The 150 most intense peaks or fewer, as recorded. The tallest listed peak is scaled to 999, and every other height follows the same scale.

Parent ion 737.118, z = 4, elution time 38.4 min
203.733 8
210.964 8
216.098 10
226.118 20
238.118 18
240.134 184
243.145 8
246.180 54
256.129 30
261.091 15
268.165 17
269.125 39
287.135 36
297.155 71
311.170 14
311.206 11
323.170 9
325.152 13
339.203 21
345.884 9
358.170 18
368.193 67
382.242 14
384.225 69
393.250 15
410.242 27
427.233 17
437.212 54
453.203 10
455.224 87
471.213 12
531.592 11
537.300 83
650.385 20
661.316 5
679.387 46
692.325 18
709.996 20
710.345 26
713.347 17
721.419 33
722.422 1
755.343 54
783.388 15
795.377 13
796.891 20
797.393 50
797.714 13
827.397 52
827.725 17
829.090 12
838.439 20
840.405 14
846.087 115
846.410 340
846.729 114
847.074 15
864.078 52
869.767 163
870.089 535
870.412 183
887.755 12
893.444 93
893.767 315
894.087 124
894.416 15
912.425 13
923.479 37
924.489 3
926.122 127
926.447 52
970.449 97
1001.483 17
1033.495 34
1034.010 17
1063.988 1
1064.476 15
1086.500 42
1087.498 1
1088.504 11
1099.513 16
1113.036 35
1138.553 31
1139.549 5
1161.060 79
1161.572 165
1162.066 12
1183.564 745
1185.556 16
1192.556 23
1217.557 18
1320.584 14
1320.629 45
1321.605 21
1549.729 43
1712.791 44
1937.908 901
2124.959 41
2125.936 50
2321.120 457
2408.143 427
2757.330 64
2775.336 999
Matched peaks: 2775.336 is y27; 1937.908 is y17; 1183.564 is y11; 2321.120 is y21; 2408.143 is y22; 240.134 is internal-APA; 869.767 is y25+++; 846.087 is y24+++; 893.444 is y26+++; 455.224 is internal-PAAGAS; 537.300 is y5; 1161.060 is y21++; 297.155 is internal-PAAG; 384.225 is internal-PSAK; 368.193 is internal-PAAGA; 2757.330 is y27-H2O; 755.343 is internal-PQYTQH; 246.180 is y2; 1320.629 is y12; 1712.791 is y15; 1549.729 is y14; 1086.500 is y10; 923.479 is y9; 287.135 is internal-AGAS; 1113.036 is b22++; 1033.495 is y18++; 721.419 is y7; 256.129 is internal-ASP; 410.242 is b5; 339.203 is b4; 226.118 is internal-PQ; 650.385 is y6; 238.118 is internal-ASP-H2O; 268.165 is b3; 393.250 is y3; 261.091 is internal-PM(diox); 311.170 is internal-APAA; 382.242 is a5; 912.425 is y16-NH3++; 311.206 is a4; 216.098 is internal-GAS; 924.489 is y9 isotope; 722.422 is y7 isotope; 1087.498 is y10 isotope
Proposed sequence: VAPAAGASPSAKPQYTQHPM(diox)SDAIGSFVK (confidence 0.90)
Molecular formula: C129H201N35O42S
Share of listed intensity explained: 64%
Cleavages seen: 19 of 28
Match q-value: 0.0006
Protein: Nucleoporin POM33 (SMACR_00774, A0A8S8ZVA8)
Position in protein: 147-175
Organism: Sordaria macrospora
Residues the ladder does not order: V1-A2, G6-A7, P9-A11, P13-Q14, T16-Q17, S21-D22, G25-S26, V28-K29

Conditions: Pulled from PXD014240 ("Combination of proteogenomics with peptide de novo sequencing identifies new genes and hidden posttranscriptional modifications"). The sample material stems from Sordaria macrospora. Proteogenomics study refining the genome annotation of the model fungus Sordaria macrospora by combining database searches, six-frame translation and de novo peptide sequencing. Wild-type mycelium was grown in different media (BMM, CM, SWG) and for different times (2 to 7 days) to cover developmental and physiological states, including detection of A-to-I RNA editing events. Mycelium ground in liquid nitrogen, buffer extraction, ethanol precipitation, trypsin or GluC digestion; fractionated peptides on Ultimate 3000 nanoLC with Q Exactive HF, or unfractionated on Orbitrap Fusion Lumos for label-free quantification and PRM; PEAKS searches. Experimental condition: strain: R19027 (wild type); genotype: wild type; genome: PRJNA391581; material: mycelium; time: 7 days; medium: BMM liquid medium; method: trypsin digestion, pH 8. Proteolysis was carried out with trypsin.